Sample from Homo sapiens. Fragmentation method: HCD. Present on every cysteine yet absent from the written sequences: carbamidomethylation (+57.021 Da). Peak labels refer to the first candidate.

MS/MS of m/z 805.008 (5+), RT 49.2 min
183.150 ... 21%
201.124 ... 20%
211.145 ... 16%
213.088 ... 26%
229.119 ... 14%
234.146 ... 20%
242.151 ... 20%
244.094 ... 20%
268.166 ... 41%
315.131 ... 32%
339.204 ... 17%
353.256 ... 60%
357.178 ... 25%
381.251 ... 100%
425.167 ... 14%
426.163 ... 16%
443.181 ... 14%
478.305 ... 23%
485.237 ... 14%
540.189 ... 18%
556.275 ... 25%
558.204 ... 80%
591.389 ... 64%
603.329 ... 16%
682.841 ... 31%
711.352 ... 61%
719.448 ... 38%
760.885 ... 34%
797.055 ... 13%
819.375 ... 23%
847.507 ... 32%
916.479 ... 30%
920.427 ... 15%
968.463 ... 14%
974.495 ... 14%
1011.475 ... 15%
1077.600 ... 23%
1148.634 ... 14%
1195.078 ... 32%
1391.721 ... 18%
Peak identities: {"a2": 183.150, "DL-CO internal": 201.124, "b2": 211.145, "PD internal": 213.088, "DL internal": 229.119, "y2": 234.146, "IQ internal": 242.151, "GAD internal": 244.094, "b3": 268.166, "AGAD internal": 315.131, "PIQ internal": 339.204, "a4": 353.256, "DLQ internal": 357.178, "b4": 381.251, "PDTE internal": 443.181, "b5": 478.305, "PDTED internal": 558.204, "b6": 591.389, "y12^2+": 682.841, "y13^2+": 711.352, "b7": 719.448, "y14^2+": 760.885, "y22^3+": 797.055, "y7": 819.375, "b8": 847.507, "y17^2+": 916.479, "y8": 920.427, "b10": 1077.600, "b11": 1148.634, "y22^2+": 1195.078, "b14": 1391.721}
Best hit: PLGLPIQQTEAGADLQPDTEDPTLVGPPLHTPETEESK [0.90]
PTMs: none
Theoretical neutral mass: 4019.9852 Da
Intensity explained: 87%
Backbone bonds with an ion: 18 of 37
Measured neutral mass: 4020.004 Da